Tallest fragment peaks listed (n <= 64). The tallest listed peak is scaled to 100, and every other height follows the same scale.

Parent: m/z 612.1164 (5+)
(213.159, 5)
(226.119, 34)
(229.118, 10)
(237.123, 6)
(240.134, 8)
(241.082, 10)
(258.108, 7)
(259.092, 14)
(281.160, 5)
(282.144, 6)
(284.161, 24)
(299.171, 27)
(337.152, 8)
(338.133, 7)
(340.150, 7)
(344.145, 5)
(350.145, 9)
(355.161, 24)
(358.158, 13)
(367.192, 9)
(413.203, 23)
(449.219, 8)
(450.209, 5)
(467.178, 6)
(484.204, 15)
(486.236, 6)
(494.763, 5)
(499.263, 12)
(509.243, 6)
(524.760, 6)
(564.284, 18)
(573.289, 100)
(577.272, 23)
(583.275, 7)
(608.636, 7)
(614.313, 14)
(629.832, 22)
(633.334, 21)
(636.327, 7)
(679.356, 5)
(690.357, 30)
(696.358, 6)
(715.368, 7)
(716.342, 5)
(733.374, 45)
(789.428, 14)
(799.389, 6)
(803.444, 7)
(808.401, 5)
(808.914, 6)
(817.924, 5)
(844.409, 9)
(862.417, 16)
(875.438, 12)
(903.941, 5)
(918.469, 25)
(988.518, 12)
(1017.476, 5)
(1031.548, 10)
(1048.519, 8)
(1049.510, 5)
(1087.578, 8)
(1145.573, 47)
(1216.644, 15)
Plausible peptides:
- NALPDHVQIVEPQEEVLPK[Carboxymethyl]EPHSQHK | medium, 75%
Neutral mass: 3055.546 Da
Peak annotations: 213.16: int(IV), 226.12: int(PQ), 229.12: int(VE), 241.08: int(EE-H2O), 258.11: int(QE), 259.09: int(EE), 281.16: b3-H2O, 282.14: b3-NH3, 284.16: int(PK[Carboxymethyl]), 299.17: b3, 337.15: int(EPQ-H2O), 340.15: int(EEV-H2O), 350.15: int(PDH), 355.16: int(EPQ), 358.16: int(EEV), 367.19: y6++, 413.20: int(PK[Carboxymethyl]E), 450.21: int(PHSQ), 484.20: int(EPQE), 494.76: b9++, 499.26: y4, 524.76: y8++, 564.28: y9-H2O++, 573.29: y9++, 577.27: int(PDHVQ), 583.28: int(PQEEV), 614.31: y15+++, 629.83: y10++, 636.33: y5, 679.36: y11++, 690.36: y17+++, 696.36: int(PQEEVL), 715.37: y6-H2O, 716.34: y6-NH3, 733.37: y6, 799.39: y13-H2O++, 808.40: y13++, 844.41: y7-H2O, 862.42: y7, 875.44: b8, 988.52: b9, 1048.52: y8, 1087.58: b10, 1145.57: y9, 1216.64: b11

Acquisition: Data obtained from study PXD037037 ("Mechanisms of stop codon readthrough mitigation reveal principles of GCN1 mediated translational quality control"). The study covers Caenorhabditis elegans and Homo sapiens. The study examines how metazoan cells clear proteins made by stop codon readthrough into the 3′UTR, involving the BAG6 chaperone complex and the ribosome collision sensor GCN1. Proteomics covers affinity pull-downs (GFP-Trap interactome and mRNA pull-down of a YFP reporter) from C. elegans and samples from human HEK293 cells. Protein cleavage by trypsin. Spectra were acquired by HCD fragmentation; the instrument was Q Exactive HF.